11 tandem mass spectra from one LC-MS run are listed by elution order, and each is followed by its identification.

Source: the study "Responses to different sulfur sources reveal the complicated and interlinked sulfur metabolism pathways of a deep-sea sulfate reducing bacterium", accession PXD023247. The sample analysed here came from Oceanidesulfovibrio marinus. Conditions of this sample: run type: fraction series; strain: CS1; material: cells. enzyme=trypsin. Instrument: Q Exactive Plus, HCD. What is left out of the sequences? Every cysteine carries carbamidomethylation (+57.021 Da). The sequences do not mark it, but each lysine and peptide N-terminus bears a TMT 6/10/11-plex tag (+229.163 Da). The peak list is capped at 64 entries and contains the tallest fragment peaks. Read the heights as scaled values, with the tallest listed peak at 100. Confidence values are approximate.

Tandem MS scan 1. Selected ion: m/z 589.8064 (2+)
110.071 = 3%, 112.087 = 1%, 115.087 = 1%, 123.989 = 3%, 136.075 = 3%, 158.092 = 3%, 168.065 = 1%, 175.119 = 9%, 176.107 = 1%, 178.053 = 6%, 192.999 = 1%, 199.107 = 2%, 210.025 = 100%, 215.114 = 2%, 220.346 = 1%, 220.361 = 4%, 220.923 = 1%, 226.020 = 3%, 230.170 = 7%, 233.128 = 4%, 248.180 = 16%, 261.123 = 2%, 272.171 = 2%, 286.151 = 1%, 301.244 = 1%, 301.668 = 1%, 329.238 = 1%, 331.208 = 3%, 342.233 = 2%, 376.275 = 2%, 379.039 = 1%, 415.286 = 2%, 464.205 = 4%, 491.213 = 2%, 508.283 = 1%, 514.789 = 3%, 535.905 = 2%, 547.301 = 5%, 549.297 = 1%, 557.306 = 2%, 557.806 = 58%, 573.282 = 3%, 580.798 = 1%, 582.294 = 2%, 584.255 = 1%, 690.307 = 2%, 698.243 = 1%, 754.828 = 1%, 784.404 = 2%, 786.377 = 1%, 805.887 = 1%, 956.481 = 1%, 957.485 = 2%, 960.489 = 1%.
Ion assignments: R-17 immonium 112.087, y1-17 158.092, y1 175.119, y2-17 215.114, tag ion 230.170, y5-18^2 286.151, a1 301.244, b1 329.238, y3 331.208, a2 415.286, p-64^2 557.806, b3-17 573.282, p-18^2 580.798, b5-64 784.404, y7-64 786.377
Match: VNM(ox)EEVGR [fairly high]
Theoretical neutral mass: 1177.5964 Da | Observed mass: 1177.598 Da

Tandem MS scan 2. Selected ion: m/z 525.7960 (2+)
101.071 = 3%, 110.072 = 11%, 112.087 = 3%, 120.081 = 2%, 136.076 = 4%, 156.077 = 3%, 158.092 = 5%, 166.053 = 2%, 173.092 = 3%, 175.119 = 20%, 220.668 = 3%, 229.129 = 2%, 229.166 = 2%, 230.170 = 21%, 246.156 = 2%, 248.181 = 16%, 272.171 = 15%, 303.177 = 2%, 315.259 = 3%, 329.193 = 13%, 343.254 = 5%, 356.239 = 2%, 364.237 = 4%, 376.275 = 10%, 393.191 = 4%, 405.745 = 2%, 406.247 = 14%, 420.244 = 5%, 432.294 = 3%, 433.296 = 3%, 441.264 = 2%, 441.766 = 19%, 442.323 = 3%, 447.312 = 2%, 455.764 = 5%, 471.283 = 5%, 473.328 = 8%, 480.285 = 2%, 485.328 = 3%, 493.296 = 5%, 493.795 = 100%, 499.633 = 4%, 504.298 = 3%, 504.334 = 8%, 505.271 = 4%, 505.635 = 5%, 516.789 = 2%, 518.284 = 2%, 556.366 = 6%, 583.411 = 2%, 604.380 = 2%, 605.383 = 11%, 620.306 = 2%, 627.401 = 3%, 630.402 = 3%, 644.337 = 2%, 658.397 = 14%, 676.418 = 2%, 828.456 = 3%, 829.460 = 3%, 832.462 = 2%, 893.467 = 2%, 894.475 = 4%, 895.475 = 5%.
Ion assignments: R-17 immonium 112.087, y1-17 158.092, y1 175.119, y2-17 229.129, tag ion 230.170, y2 246.156, a1 315.259, y3-64 329.193, b1 343.254, y3 393.191, b2 442.323, p-64^2 493.795, p-18^2 516.789, a4 630.402, y6-64 644.337, b4 658.397
Match: LVTDM(ox)AR [fairly high]
Theoretical neutral mass: 1049.5742 Da | Protein's organism: Oceanidesulfovibrio marinus | Observed mass: 1049.577 Da

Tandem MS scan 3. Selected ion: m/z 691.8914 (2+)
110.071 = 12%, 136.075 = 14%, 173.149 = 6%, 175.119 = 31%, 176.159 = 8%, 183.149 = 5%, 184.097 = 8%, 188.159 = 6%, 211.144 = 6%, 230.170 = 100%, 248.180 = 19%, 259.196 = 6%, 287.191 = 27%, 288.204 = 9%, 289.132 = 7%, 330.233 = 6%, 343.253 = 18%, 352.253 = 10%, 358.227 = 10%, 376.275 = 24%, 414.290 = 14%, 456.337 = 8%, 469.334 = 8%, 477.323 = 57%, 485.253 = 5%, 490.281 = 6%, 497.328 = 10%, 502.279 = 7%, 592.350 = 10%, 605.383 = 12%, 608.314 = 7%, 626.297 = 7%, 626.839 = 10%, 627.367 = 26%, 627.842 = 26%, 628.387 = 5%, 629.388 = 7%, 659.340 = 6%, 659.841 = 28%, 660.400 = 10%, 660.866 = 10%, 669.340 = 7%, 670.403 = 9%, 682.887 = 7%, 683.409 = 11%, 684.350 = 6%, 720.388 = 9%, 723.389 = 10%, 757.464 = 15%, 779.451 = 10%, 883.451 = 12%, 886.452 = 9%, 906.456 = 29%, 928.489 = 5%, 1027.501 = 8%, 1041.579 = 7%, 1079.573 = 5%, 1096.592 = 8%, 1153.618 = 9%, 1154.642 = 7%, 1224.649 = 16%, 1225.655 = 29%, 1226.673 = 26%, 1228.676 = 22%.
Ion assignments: Y immonium 136.075, tag ion 230.170, a1 259.196, b1 287.191, y1 376.275, a3 469.334, y2 477.323, b3 497.328, y3 592.350, p-18^2 682.887, y4 723.389, y5 886.452, b6 906.456, y7-17 1079.573, y7 1096.592
Match: GPIYMDTK [high]
Theoretical neutral mass: 1381.7681 Da | Protein's organism: Oceanidesulfovibrio marinus | Observed mass: 1381.768 Da

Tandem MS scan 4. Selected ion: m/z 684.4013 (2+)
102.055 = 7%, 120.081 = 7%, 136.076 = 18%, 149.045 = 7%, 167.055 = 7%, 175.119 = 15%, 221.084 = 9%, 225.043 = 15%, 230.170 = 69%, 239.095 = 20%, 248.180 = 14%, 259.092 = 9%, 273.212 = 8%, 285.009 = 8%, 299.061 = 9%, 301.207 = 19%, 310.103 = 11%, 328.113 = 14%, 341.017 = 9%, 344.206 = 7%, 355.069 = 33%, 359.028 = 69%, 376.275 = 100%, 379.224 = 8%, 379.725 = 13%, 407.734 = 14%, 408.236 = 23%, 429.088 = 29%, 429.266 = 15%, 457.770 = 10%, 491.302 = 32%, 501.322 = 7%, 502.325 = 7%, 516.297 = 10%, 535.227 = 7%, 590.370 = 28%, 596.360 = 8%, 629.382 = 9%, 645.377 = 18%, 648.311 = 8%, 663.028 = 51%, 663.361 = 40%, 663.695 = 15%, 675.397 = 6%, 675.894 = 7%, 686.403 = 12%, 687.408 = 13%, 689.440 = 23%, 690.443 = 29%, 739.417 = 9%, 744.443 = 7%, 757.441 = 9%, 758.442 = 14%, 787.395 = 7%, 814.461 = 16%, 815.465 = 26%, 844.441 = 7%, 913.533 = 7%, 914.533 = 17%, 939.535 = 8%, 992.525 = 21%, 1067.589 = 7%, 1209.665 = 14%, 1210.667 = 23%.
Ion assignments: F immonium 120.081, tag ion 230.170, a1 273.212, b1 301.207, y1 376.275, b2 429.266, y2 491.302, b3 516.297, b4 629.382, p-18^2 675.397, p-18^2 isotope 675.894, y4 739.417, b5-18 758.442, y6 939.535, b7 992.525, y7 1067.589
Match: AQSLFTDK [high]
Theoretical neutral mass: 1366.7862 Da | Protein's organism: Oceanidesulfovibrio marinus | Observed mass: 1366.788 Da

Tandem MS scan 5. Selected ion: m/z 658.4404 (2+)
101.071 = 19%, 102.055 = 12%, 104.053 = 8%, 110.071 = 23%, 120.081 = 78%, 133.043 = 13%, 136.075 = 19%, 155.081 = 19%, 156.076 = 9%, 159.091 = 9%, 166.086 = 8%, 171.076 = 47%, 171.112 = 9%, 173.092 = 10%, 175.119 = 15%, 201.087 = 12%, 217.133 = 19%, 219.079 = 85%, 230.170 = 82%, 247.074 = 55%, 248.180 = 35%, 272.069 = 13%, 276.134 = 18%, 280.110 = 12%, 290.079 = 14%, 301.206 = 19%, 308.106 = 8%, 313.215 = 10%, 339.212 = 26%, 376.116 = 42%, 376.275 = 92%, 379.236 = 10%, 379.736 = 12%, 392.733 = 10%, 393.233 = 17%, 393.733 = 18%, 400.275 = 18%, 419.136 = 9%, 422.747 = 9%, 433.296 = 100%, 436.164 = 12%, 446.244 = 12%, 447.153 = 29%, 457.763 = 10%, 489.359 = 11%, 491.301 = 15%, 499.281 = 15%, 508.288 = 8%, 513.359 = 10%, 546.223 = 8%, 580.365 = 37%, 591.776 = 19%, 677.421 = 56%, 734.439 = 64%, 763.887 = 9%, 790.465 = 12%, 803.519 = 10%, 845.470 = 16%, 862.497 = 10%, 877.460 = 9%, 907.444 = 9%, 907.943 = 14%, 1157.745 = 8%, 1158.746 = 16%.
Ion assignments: tag ion 230.170, b1 301.206, y1 376.275, b2 400.275, y2 489.359, b3 513.359, y5 803.519
Match: AVITNVLK [fairly high]
Theoretical neutral mass: 1314.8641 Da | Protein's organism: Oceanidesulfovibrio marinus | Observed mass: 1314.866 Da

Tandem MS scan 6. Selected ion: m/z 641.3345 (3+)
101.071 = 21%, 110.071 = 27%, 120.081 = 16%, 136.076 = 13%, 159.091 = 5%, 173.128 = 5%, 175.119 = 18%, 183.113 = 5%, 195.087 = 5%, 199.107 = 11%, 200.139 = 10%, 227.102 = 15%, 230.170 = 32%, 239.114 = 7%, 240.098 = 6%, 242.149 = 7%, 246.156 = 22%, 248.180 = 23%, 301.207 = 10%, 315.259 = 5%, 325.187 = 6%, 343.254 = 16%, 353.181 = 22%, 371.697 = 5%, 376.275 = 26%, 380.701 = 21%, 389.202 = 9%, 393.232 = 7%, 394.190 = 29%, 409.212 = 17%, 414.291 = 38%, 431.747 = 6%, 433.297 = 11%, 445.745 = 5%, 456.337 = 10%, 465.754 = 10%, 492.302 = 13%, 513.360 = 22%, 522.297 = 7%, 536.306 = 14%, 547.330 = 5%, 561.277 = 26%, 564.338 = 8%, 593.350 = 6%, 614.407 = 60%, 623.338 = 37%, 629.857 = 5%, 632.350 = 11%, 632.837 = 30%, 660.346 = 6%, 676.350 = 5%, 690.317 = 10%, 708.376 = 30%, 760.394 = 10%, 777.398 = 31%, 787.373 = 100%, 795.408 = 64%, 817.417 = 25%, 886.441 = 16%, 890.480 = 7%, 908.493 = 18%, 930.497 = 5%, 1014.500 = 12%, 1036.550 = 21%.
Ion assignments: Q immonium 101.071, Y immonium 136.076, W immonium 159.091, y1 175.119, int. PE-28 199.107, int. PE 227.102, tag ion 230.170, int. IQ 242.149, y2 246.156, int. QVP 325.187, b1 393.232, y6^2 394.190, b2 492.302, y4 561.277, b3 593.350, y5 690.317, b4 708.376, b5-18 777.398, y6 787.373, b5 795.408, y7 886.441, b6-18 890.480, b6 908.493, y8 1014.500, b7 1036.550
Match: YVTDSIQVPEWEAR [high]
Theoretical neutral mass: 1920.9784 Da | Protein's organism: Oceanidesulfovibrio marinus | Observed mass: 1920.982 Da

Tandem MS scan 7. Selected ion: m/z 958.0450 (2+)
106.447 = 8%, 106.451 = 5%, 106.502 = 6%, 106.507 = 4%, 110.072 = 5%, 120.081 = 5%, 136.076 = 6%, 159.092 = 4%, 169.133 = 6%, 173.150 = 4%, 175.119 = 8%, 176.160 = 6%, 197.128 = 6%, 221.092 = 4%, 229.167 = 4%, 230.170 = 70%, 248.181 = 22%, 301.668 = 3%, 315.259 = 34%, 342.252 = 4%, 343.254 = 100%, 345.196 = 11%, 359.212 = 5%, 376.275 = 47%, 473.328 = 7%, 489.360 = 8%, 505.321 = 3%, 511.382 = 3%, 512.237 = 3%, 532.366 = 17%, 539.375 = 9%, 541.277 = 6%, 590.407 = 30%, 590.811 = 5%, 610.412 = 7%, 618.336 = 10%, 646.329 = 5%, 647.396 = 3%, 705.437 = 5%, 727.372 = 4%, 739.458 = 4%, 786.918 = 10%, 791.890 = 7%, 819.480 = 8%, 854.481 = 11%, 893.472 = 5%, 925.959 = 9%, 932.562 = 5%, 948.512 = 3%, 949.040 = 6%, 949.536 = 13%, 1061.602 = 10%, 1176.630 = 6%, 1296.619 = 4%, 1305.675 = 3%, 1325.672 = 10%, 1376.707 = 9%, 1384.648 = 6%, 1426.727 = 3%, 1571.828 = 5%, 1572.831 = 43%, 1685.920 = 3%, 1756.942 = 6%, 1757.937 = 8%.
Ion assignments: int. PV-28 169.133, int. PV 197.128, tag ion 230.170, a1 315.259, b1 343.254, y1 376.275, y2 489.360, a3 511.382, int. PVAED 512.237, b3 539.375, y3 590.407, b4 610.412, y4 705.437, b5 739.458, y12^2 786.918, y5 819.480, b6 854.481, y6 932.562, p-18^2 949.040, p-17^2 949.536, y7 1061.602, y8 1176.630, y9 1305.675, b10 1325.672, y10 1376.707, b11 1426.727, y12 1572.831
Match: LPVAEDELNDTIK [high]
Theoretical neutral mass: 1914.0716 Da | Observed mass: 1914.075 Da

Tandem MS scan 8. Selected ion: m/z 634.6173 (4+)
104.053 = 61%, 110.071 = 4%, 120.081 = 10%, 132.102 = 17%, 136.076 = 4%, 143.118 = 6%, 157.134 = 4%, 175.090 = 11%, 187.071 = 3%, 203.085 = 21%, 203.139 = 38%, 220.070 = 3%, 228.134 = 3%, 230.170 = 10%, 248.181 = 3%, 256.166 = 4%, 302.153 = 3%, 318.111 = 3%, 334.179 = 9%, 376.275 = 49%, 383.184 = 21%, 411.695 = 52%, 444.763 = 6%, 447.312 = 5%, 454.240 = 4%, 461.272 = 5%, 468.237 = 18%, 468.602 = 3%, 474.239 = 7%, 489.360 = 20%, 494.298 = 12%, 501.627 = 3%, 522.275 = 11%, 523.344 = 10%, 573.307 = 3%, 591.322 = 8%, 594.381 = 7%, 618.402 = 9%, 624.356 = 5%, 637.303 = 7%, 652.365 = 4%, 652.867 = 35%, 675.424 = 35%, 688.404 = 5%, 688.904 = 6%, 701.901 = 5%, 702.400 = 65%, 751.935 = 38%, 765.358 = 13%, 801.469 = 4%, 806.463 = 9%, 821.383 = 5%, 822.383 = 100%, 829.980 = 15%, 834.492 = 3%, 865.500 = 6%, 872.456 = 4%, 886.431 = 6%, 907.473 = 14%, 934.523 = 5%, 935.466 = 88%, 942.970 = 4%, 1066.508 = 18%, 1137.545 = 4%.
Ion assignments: M immonium 104.053, Y immonium 136.076, int. VGA 228.134, tag ion 230.170, int. GVV 256.166, int. MGE 318.111, y1 376.275, b4^2 444.763, y2 489.360, b5^2 494.298, y3 618.402, b7^2 624.356, b8^2 652.867, y4 675.424, b9^2 702.400, b10^2 751.935, b11^2 801.469, y5 806.463, b12^2 829.980, b13^2 865.500, y7 934.523
Match: ADKDVPYGVVVGAMGEIK [high]
Theoretical neutral mass: 2534.4387 Da | Observed mass: 2534.440 Da

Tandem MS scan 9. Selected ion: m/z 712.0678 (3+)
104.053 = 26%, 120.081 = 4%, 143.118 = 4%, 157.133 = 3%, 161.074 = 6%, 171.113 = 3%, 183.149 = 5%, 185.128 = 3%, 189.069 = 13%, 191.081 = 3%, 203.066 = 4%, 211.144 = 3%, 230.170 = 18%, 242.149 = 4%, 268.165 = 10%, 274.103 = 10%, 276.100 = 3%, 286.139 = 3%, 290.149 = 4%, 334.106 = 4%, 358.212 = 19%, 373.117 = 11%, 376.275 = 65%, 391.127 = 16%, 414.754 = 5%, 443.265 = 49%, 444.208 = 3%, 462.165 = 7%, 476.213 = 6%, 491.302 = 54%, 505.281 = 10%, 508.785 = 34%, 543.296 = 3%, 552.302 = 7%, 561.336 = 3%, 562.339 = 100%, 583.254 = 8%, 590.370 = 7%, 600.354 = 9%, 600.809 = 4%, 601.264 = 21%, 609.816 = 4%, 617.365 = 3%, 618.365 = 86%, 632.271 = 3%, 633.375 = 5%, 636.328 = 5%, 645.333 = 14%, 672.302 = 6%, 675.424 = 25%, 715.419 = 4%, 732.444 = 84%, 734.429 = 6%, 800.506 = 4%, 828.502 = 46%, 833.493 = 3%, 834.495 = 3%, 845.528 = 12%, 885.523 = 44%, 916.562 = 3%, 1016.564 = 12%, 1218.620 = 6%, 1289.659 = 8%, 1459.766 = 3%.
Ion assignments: M immonium 104.053, int. IG-28 143.118, int. AL-28 157.133, int. GM-28 161.074, int. IG 171.113, int. LP-28 183.149, int. AL 185.128, int. GM 189.069, int. SD 203.066, int. LP 211.144, tag ion 230.170, int. ALG 242.149, int. PIG 268.165, int. SDA 274.103, int. GMS 276.100, int. MSD 334.106, y5-17^2 358.212, y1 376.275, int. GMSD 391.127, y6-17^2 414.754, y2 491.302, b3 505.281, y3 562.339, a4 590.370, b4-18 600.354, int. PIGMSD 601.264, b4 618.365, y11-17^2 645.333, y4 675.424, b5 715.419, y5 732.444, a6 800.506, b6 828.502, y6 845.528, b7 885.523, y7 916.562, b8 1016.564, b10 1218.620, b11 1289.659, b13 1459.766
Match: STSLPIGMSDALGIADK [high]
Theoretical neutral mass: 2133.1757 Da | Protein's organism: Oceanidesulfovibrio marinus | Observed mass: 2133.182 Da

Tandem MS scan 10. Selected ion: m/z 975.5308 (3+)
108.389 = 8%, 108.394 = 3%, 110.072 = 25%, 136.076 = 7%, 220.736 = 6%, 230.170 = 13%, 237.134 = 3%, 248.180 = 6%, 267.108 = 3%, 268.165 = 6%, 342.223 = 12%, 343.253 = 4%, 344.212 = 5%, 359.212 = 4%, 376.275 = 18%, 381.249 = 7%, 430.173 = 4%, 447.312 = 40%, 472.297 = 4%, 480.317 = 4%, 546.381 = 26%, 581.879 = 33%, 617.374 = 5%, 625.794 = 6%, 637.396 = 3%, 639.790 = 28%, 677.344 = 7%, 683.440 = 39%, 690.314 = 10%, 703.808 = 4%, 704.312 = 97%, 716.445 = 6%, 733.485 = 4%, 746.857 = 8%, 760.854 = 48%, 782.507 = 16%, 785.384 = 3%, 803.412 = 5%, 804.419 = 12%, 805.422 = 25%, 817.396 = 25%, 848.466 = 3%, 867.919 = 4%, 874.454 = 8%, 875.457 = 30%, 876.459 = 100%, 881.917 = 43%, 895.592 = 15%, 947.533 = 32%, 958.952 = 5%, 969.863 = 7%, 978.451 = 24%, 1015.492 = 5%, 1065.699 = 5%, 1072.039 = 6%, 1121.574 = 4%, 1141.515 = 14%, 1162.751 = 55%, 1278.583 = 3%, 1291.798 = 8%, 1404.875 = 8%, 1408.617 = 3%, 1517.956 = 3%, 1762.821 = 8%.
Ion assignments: H immonium 110.072, Y immonium 136.076, tag ion 230.170, int. VH 237.134, int. HE 267.108, int. PGI 268.165, y4^2 342.223, b1 344.212, y1 376.275, int. PGIL 381.249, int. YHE 430.173, y2 447.312, int. PGILV 480.317, y3 546.381, y9^2 581.879, int. PGILVH 617.374, y10-18^2 637.396, b8^2 639.790, b4 677.344, y4 683.440, b9^2 704.312, b10^2 760.854, y5 782.507, b11^2 817.396, b12^2 881.917, y6 895.592, b14^2 958.952, b6 978.451, b15^2 1015.492, y8 1065.699, b16^2 1072.039, b17^2 1121.574, b7 1141.515, y9 1162.751, b8 1278.583, y10 1291.798, y11 1404.875, y12 1517.956, b12 1762.821
Match: NFGEWDYHEILEPGILVHVAK [high]
Theoretical neutral mass: 2923.5638 Da | Protein's organism: Oceanidesulfovibrio marinus | Observed mass: 2923.571 Da

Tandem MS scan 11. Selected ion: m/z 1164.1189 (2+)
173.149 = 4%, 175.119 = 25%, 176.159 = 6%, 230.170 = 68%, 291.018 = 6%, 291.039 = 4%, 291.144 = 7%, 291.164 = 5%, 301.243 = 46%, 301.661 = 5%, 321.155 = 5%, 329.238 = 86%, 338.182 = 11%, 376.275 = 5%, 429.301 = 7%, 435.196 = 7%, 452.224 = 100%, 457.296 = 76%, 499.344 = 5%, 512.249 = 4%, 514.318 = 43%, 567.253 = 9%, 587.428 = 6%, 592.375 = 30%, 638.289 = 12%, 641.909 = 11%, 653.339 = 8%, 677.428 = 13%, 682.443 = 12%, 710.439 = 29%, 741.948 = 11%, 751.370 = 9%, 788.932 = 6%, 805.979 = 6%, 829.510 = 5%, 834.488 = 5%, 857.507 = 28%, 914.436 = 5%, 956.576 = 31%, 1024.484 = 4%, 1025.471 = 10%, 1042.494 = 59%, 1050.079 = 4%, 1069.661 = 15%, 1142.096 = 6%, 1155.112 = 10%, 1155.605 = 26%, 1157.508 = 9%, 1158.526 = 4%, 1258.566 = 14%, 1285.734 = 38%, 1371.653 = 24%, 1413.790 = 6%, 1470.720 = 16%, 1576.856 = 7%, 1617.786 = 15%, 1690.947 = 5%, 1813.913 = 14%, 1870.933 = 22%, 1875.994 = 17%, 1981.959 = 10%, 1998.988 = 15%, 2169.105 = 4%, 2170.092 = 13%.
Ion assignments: y1 175.119, tag ion 230.170, a1 301.243, y2-17 321.155, b1 329.238, y2 338.182, a2 429.301, y3-17 435.196, y3 452.224, b2 457.296, b3 514.318, y4 567.253, y5 638.289, a5 682.443, b5 710.439, y6 751.370, a6 829.510, b6 857.507, y7 914.436, b7 956.576, y8-18 1024.484, y8-17 1025.471, y8 1042.494, b8 1069.661, p-18^2 1155.112, p-17^2 1155.605, y10 1258.566, b10 1285.734, y11 1371.653, b11 1413.790, y12 1470.720, b12 1576.856, y13 1617.786, y15 1813.913, y16 1870.933, b15 1875.994, y17-17 1981.959, y17 1998.988
Match: VQGPVFVLTDQYLADNYR [high]
Theoretical neutral mass: 2326.2160 Da | Observed mass: 2326.223 Da